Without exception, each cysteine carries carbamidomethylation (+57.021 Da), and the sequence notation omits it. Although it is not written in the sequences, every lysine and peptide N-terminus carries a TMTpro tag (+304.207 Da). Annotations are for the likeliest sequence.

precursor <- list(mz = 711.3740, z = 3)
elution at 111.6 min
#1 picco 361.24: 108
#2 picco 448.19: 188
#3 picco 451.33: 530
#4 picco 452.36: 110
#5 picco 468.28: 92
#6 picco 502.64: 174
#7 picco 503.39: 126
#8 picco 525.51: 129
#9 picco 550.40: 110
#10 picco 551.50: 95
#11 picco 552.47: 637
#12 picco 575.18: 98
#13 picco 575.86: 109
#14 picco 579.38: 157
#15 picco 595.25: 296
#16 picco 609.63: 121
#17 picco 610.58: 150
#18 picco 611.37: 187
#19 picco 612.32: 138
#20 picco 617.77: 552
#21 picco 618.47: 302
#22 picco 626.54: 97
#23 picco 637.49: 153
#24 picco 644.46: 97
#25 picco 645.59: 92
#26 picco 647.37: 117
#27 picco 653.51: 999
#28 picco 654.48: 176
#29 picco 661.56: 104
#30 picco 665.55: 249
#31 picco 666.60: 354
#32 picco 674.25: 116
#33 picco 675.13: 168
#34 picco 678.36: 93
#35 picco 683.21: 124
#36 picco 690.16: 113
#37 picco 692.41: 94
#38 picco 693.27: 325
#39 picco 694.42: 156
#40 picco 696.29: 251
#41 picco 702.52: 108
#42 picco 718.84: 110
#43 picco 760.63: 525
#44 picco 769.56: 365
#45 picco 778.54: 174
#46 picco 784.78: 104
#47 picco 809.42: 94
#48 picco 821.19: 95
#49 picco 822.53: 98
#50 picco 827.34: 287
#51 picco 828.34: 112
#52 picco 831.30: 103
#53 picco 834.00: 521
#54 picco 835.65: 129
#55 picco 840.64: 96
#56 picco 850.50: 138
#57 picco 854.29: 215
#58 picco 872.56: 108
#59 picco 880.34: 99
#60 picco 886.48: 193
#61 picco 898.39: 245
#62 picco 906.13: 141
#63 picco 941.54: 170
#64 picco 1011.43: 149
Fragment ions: [(361.24, "y3 +GER"), (448.19, "y4 +S"), (595.25, "y5 +M[Oxidation]"), (696.29, "y6 +T"), (827.34, "y7 +M"), (898.39, "y8 +A"), (1011.43, "y9 +L"), (822.53, "b5"), (617.77, "b9++"), (653.51, "b10++ +A"), (718.84, "b11++ +M"), (769.56, "b12++ +T"), (886.48, "b14++ +M[Oxidation]S"), (552.47, "b8-H2O++"), (760.63, "b12-H2O++"), (834.00, "b13-H2O++"), (828.34, "y7 iso1")]
Possible sequences:
1) FAADIISVLAMTM[Oxidation]SGER [0.98]
Mods: oxidation on M13; Intensity explained: 44%; Protein's organism: Homo sapiens; Observed mass: 2131.100 Da; Residues whose order the peaks leave open: F1-I5, I6-V8, G15-R17

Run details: The specimen is from Homo sapiens. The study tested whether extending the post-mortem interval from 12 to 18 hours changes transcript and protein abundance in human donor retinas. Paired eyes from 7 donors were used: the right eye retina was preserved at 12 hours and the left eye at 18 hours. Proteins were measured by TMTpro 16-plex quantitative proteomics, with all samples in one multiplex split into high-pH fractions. Recorded for this sample: material: retina (macular punch inferior to fovea); mixed in multiplex: post-mortem interval 12 h and 18 h, 7 donors; fraction: high pH fraction 35% acetonitrile. Protease used: trypsin. Spectra from Orbitrap Eclipse, fragmentation method CID. The fragment scans are low resolution (about ±0.5 m/z).